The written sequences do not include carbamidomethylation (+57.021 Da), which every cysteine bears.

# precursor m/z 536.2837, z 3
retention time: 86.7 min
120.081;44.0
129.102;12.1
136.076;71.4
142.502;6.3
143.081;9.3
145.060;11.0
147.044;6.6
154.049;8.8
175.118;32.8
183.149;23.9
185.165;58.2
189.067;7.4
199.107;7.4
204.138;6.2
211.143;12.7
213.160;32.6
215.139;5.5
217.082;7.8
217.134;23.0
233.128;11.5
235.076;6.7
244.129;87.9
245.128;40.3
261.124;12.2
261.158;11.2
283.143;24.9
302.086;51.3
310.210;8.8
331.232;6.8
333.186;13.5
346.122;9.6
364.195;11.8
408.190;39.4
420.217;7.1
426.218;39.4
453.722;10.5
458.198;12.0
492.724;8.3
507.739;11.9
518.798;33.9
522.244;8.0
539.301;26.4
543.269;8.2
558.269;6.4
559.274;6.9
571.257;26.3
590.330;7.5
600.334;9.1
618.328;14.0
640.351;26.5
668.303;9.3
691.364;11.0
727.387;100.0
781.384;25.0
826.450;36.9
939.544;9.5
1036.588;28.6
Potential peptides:
* YPFYPLVSTINHR (confidence 0.98)
Formula: C77H111N19O19
Precursor error: -0.7 ppm
Matched intensity: 67%
Bonds covered: 10 of 12
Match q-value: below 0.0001
Protein match: Alpha/beta hydrolase (BSQ49_08460, A0A3Q8CDV2)
Neutral mass: 1605.829 Da
Order taken from the database: Y1-P2, N11-H12
Identified fragments: 175.118: y1+ | 426.218: y3+ | 539.301: y4+ | 640.351: y5+ | 727.387: y6+ | 364.195: y6++ | 826.450: y7+ | 939.544: y8+ | 1036.588: y9+ | 518.798: y9++ | 600.334: y10++ | 261.124: b2+ | 408.190: b3+ | 571.257: b4+ | 668.303: b5+ | 781.384: b6+ | 233.128: a2+ | 183.149: PL-CO internal | 185.165: LV-CO internal | 211.143: PL internal | 213.160: LV internal | 215.139: TI internal | 217.134: PF-CO internal | 245.128: PF internal | 310.210: PLV internal | 618.328: PFYPL internal | 120.081: imm. F | 136.076: imm. Y

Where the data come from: Sample details: organism: Liquorilactobacillus hordei; strain: TMW 1.1822; material: whole culture cells; treatment: none (single culture); time: 10 hour; medium: water kefir medium. Protein cleavage by trypsin. Fragment spectra were generated by HCD and measured on Q Exactive HF.